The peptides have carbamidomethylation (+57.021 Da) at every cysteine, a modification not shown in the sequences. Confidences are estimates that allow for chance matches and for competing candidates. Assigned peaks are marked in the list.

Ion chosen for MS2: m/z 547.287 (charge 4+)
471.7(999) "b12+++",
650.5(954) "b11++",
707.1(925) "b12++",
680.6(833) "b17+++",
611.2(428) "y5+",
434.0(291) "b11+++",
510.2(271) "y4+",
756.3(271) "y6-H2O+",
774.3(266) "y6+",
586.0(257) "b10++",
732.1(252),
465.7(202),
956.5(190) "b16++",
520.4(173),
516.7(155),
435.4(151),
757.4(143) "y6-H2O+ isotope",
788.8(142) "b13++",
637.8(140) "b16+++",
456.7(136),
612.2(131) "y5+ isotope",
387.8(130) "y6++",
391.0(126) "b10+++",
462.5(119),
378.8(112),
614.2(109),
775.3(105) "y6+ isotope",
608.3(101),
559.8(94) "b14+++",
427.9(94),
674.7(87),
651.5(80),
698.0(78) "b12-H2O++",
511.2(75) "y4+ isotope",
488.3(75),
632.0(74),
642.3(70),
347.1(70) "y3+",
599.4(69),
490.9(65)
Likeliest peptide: LRRVKSMSPDELYTYAKE
Reliability: 0.90
Molecular formula: C96H156N26O30S | Matched intensity: 77% | Bond coverage: 8 of 17 | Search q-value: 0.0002 | Residues the ladder does not order: L1-D10

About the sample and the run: This sample is of Schizosaccharomyces pombe OY26 origin. Proteins were digested with Glu-C. The measurements used LTQ Orbitrap Elite as the mass spectrometer and CID for fragmentation. Fragment tolerance: 0.5 m/z.